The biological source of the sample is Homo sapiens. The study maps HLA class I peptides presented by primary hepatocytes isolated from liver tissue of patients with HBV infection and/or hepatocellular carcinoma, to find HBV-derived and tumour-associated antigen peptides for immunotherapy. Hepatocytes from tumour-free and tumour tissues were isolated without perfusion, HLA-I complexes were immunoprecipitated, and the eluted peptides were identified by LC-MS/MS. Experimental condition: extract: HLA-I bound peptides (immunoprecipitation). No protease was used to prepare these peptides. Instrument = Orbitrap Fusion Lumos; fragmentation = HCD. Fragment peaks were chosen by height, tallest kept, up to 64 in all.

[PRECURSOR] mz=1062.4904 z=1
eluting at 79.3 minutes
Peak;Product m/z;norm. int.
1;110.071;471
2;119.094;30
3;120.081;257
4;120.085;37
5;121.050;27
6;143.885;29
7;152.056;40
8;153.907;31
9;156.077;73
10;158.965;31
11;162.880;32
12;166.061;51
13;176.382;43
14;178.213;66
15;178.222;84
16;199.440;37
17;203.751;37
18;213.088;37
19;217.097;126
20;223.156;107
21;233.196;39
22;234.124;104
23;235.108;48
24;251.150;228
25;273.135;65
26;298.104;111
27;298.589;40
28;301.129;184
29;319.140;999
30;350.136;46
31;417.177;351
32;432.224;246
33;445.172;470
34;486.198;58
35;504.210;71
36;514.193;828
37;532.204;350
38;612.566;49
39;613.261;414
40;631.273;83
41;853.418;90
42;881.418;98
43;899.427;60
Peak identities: 319.140 y2, 432.224 y3, 298.104 b3, 445.172 b4, 532.204 b5, 631.273 b6, 881.418 b8, 301.129 y2-H2O, 514.193 b5-H2O, 613.261 b6-H2O, 417.177 a4, 504.210 a5, 853.418 a8, 217.097 int. FS-H2O, 223.156 int. LH-CO, 235.108 int. FS, 251.150 int. LH, 350.136 int. DFS, 110.071 imm H, 120.081 imm F
Assignment: [-17.0265]-QADFSVLHY
Probability correct: 99%
Formula: C50H67N11O15; Theoretical neutral mass: 1061.4818 Da; Bonds covered: 6 of 8; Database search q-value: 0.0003; Order not fixed by the main ion series: Q1-D3